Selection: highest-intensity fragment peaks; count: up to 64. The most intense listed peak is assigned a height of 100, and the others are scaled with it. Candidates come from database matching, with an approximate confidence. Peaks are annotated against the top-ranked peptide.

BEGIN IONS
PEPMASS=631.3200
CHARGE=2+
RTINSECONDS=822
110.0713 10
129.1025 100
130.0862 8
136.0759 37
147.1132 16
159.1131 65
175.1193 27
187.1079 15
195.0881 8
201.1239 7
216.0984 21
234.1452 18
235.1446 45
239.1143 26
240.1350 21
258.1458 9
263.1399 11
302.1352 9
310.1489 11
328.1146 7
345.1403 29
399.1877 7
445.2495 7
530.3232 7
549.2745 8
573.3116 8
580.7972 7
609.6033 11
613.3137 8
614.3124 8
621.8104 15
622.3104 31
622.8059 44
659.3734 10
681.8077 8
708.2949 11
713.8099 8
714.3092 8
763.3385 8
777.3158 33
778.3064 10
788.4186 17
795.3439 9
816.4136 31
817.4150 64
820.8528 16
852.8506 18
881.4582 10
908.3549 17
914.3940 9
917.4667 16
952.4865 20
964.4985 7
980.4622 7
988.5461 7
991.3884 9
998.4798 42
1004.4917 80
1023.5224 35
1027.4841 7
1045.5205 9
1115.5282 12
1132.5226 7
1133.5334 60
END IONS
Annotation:
y1	175.1193
b2-H2O	240.1350
b2	258.1458
b5 2+	302.1352
precursor-H2O 2+	622.3104
precursor-NH3 2+	622.8059
y5	659.3734
y6	788.4186
y7	917.4667
y8	1004.4917
y9-H2O	1115.5282
y9	1133.5334
Likeliest peptide: KESEEELIER
ID confidence: 0.99
Could also be: none
Formula: C52H88N14O22
Share of listed intensity explained: 27%
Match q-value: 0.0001
Protein match: Conserved archaeal protein (MMP0001, Q6M1B5)
Protein positions: 63-72
Species: Methanococcus maripaludis
Measured neutral mass: 1260.625 Da

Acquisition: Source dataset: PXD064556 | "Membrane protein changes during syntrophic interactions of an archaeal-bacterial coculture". Species in the dataset: Nitratidesulfovibrio vulgaris str. Hildenborough and Methanococcus maripaludis S2. Sample details: treatment: monoculture; material: whole cells; medium: CCMA medium, anaerobic, 37 °C; time: stationary phase. Protein cleavage by trypsin. The spectra come from Orbitrap Exploris 480, and fragmentation was by HCD.